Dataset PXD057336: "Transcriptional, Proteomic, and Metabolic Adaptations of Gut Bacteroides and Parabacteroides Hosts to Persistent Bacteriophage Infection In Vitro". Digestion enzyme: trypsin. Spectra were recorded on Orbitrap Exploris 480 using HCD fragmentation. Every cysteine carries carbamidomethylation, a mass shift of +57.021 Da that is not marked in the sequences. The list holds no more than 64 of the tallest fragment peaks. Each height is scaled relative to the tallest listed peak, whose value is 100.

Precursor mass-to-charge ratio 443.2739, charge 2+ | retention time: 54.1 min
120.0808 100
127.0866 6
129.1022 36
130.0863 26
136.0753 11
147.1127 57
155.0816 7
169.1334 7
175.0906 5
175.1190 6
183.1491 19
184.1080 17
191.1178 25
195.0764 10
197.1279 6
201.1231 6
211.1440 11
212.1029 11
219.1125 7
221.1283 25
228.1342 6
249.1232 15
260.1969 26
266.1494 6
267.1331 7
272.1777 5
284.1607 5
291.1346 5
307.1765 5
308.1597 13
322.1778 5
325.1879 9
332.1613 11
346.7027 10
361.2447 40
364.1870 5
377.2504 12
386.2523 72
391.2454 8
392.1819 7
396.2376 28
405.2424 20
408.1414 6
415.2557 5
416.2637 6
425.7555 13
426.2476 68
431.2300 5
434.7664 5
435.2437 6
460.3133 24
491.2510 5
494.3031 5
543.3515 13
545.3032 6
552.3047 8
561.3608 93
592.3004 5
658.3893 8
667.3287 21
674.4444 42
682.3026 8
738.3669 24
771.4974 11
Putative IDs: {"NPLTVTIK": "99%"}
Modifications: none | Formula: C40H72N10O12 | Intensity explained: 51% | Bond coverage: 7 of 7 | Order taken from the database: none
Peak assignments:
120.0808 100 unassigned
127.0866 6 unassigned
129.1022 36 y(1)-H2O+
130.0863 26 y(1)-NH3+
136.0753 11 unassigned
147.1127 57 y(1)+
155.0816 7 unassigned
169.1334 7 unassigned
175.0906 5 unassigned
175.1190 6 unassigned
183.1491 19 internal PL-CO
184.1080 17 a(2)+
191.1178 25 unassigned
195.0764 10 b(2)-NH3+
197.1279 6 unassigned
201.1231 6 internal TV
211.1440 11 internal PL
212.1029 11 b(2)+
219.1125 7 unassigned
221.1283 25 unassigned
228.1342 6 unassigned
249.1232 15 unassigned
260.1969 26 y(2)+
266.1494 6 unassigned
267.1331 7 unassigned
272.1777 5 y(5)-H2O++
284.1607 5 unassigned
291.1346 5 unassigned
307.1765 5 b(3)-H2O+
308.1597 13 b(3)-NH3+
322.1778 5 unassigned
325.1879 9 b(3)+
332.1613 11 unassigned
346.7027 10 unassigned
361.2447 40 y(3)+
364.1870 5 unassigned
377.2504 12 y(7)-H2O++
386.2523 72 y(7)++
391.2454 8 unassigned
392.1819 7 unassigned
396.2376 28 unassigned
405.2424 20 unassigned
408.1414 6 unassigned
415.2557 5 internal LTVT
416.2637 6 unassigned
425.7555 13 unassigned
426.2476 68 unassigned
431.2300 5 unassigned
434.7664 5 unassigned
435.2437 6 unassigned
460.3133 24 y(4)+
491.2510 5 unassigned
494.3031 5 unassigned
543.3515 13 y(5)-H2O+
545.3032 6 unassigned
552.3047 8 unassigned
561.3608 93 y(5)+
592.3004 5 unassigned
658.3893 8 unassigned
667.3287 21 unassigned
674.4444 42 y(6)+
682.3026 8 unassigned
738.3669 24 unassigned
771.4974 11 y(7)+